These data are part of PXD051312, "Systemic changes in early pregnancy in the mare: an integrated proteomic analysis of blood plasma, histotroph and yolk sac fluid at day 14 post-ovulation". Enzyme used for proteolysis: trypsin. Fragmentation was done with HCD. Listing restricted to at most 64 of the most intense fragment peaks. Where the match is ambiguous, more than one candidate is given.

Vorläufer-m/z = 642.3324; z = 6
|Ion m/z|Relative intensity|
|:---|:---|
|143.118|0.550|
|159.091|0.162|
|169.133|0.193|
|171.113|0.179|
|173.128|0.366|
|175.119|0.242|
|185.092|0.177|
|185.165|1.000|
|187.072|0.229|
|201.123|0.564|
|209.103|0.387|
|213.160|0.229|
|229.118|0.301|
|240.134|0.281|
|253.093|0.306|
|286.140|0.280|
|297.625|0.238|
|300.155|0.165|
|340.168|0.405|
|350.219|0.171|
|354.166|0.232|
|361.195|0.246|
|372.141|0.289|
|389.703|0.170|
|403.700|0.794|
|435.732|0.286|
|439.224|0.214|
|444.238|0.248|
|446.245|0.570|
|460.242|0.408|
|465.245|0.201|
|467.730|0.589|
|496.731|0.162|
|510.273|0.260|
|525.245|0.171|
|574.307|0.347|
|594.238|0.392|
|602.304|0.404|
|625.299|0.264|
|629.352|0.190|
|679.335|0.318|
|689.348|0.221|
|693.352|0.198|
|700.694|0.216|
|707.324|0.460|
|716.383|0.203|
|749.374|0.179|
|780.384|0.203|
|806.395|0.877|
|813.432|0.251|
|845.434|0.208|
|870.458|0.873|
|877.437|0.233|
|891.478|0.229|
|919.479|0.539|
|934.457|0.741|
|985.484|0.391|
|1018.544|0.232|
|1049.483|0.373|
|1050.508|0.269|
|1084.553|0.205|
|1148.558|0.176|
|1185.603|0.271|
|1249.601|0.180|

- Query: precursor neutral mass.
  The neutral mass is 3847.951 Da, from (m/z − 1.00728) × 6.

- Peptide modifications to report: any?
  Yes. Mods: oxidation on M33.

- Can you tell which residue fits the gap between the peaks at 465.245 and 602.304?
  It works out to 137.059, which fits histidine (H) (residue mass 137.059).

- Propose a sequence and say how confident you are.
  VIHDHFGIVEGLMTTVHAITATQKTVDGPSGKM(ox)WR
Reliability: 98%

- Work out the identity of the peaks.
  185.17  a2
806.40  b7
870.46  y8-CH4SO
403.70  b7++
934.46  y8
467.73  y8++
201.12  int. TV
143.12  int. GI-CO
919.48  b8
460.24  b8++
602.30  b5
985.48  y9-CH4SO
209.10  int. HA
1049.48  y9
173.13  int. TV-CO
574.31  a5
253.09  int. HD
229.12  int. VE
435.73  y8-CH4SO++
286.14  int. VEG
1185.60  y11-CH4SO
625.30  y11++
813.43  y7-CH4SO
444.24  y3-CH4SO
361.20  y2
175.12  y1
877.44  y7
1018.54  b9
187.07  int. EG
213.16  b2
891.48  a8
689.35  y12++
700.69  y19+++
439.22  y7++
1084.55  y10-CH4SO
780.38  y6
716.38  y6-CH4SO
465.25  b4
693.35  y5
629.35  y5-CH4SO
1249.60  y11
171.11  int. GI
749.37  b6
185.09  int. PS
1148.56  y10
350.22  b3
525.25  y9++
300.16  int. EGL
159.09  imm. W